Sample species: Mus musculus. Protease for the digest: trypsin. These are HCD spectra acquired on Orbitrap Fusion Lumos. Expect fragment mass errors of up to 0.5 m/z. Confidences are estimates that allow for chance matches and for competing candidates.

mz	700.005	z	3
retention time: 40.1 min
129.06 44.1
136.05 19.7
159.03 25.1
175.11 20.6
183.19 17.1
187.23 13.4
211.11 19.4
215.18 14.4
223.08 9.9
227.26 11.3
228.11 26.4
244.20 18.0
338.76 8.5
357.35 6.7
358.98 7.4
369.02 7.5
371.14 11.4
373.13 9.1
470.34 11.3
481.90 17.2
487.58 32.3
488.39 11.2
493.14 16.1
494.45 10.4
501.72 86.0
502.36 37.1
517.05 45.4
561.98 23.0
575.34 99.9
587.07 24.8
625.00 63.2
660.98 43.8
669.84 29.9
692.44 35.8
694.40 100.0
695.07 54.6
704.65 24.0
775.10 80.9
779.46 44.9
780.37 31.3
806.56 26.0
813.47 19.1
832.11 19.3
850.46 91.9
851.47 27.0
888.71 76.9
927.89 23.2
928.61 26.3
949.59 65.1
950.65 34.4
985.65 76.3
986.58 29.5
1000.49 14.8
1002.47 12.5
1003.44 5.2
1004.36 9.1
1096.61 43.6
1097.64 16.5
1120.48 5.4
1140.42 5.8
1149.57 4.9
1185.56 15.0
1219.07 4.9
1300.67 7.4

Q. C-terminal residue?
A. Arginine, R.

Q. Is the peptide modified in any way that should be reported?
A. No, there is none to report.

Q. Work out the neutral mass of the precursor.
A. The value is 2096.993 Da, the product of (m/z − 1.00728) and 3.

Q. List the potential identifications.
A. KDGWSQYHFVASSSTIER (confident)

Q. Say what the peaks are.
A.
* 175.11 = y1
* 692.44 = y6
* 779.46 = y7
* 850.46 = y8
* 949.59 = y9
* 1096.61 = y10
* 806.56 = y14++
* 927.89 = y16++
* 985.65 = y17++
* 244.20 = b2
* 1002.47 = b8
* 501.72 = b8++
* 1149.57 = b9
* 575.34 = b9++
* 625.00 = b10++
* 227.26 = b2-NH3
* 694.40 = precursor-H2O+++
* 136.05 = imm. Y
* 159.03 = imm. W
* 851.47 = y8 isotope
* 950.65 = y9 isotope
* 1003.44 = b8 isotope
* 1097.64 = y10 isotope

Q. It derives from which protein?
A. Catenin delta-2 (Ctnnd2, O35927), residues 1050 to 1067.

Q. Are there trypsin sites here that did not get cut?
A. Uncut after K1; total 1.